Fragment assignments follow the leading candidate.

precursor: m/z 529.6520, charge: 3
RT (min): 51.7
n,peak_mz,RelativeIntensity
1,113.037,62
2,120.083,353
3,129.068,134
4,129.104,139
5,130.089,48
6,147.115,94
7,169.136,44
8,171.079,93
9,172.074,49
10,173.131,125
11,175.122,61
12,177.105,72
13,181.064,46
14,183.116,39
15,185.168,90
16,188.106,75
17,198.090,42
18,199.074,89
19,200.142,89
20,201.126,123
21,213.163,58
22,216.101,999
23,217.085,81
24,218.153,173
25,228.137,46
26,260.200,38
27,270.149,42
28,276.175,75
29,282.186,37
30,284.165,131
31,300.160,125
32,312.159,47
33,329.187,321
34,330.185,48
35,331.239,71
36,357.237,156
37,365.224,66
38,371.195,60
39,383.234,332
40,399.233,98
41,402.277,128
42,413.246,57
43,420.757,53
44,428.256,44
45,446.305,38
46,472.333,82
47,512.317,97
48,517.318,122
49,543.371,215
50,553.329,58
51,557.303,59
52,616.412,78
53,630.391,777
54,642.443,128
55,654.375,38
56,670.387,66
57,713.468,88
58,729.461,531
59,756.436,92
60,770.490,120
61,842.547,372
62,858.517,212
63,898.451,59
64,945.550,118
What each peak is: y(1) +K 147.115 | y(2) +I 260.200 | y(4) +SV 446.305 | y(6) +VA 616.412 | y(7) +P 713.468 | y(7)^2+ 357.237 | y(8) +G 770.490 | b(4) 428.256 | b(5) +E 557.303 | b(6) +I 670.387 | y(1)-H2O 129.104 | y(1)-NH3 130.089 | b(3)-NH3 282.186 | b(5)-H2O^2+ 270.149 | imm F 120.083
Putative peptide: VAKEEIFGPVASVIK (confidence 0.90)
Monoisotopic mass: 1585.9079 Da; Matched intensity: 16%; Bonds covered: 9 of 14; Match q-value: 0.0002; Source protein: Putative aldehyde dehydrogenase AldA (BTBSAS_90104, A0A1D2JTI4)
Likely interfering peptide: TNLVLDAIAK (2+), giving b(2) 216.101 | y(2) 218.153 | b(3) 329.187 | y(3) 331.239 | y(4) 402.277 | y(6) 630.391 | y(7) 729.461 | y(8) 842.547

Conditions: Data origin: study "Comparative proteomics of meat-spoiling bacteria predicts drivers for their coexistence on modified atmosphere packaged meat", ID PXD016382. Sample details: material: bacterial cells; medium: meat simulation medium; time: exponential growth phase. The peptides result from digestion with trypsin. The measurements used Q Exactive HF-X as the mass spectrometer and HCD for fragmentation.